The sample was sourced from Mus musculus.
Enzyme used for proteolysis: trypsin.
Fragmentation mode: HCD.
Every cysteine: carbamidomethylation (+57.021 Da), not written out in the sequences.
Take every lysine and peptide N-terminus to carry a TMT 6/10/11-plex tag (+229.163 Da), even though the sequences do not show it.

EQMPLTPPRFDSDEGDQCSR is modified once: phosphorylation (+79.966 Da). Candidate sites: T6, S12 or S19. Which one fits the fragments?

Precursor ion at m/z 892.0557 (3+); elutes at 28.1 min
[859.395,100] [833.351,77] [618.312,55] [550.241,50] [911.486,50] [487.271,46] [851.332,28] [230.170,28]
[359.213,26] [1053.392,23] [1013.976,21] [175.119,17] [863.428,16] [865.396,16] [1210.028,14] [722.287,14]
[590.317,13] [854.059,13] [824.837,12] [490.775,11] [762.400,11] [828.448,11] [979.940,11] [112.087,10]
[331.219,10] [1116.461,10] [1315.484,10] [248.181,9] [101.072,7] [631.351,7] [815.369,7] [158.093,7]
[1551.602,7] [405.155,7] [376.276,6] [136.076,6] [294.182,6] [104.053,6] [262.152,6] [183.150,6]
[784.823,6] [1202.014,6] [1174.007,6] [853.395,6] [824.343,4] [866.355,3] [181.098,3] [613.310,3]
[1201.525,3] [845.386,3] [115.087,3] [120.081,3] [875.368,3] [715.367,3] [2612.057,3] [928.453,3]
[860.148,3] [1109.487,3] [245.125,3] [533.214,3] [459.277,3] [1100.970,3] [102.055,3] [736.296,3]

Supporting ion data: y(14) 2+ at 833.351, y(9) at 1053.392 and y(11) at 1315.484. Fit: T6, not S12. T6 accounts for y(4) at 550.241, y(14) 2+ at 833.351 and y(7) at 851.332, which S19 cannot do. Position of the modification: T6. Written out: EQMPLT(+79.97)PPRFDSDEGDQCSR.

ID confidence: 99%
Fragment ions:
  175.119 y(1)
  262.152 y(2)
  550.241 y(4)
  722.287 y(6)
  851.332 y(7)
  1053.392 y(9)
  1315.484 y(11)
  736.296 y(12) 2+
  784.823 y(13) 2+
  833.351 y(14) 2+
  359.213 b(1)
  487.271 b(2)
  618.312 b(3)
  715.367 b(4)
  828.448 b(5)
  158.093 y(1)-NH3
  245.125 y(2)-NH3
  405.155 y(3)-NH3
  533.214 y(4)-NH3
  1551.602 y(13)-NH3
  824.343 y(14)-H2O 2+
  824.837 y(14)-NH3 2+
  979.940 y(17)-H3PO4 2+
  1109.487 y(19)-H3PO4 2+
  911.486 b(6)-H3PO4
  631.351 b(9)-H3PO4 2+
  762.400 b(11)-H3PO4 2+
  863.428 b(13)-H3PO4 2+
  1013.976 b(16)-H3PO4 2+
  1201.525 b(19)-H3PO4 2+
  331.219 a(1)
  459.277 a(2)
  590.317 a(3)
  859.395 parent-H3PO4 3+
  613.310 int PPRFD
  101.072 immonium Q
  102.055 immonium E
  104.053 immonium M
  112.087 immonium R-NH3
  120.081 immonium F
  230.170 cleaved tag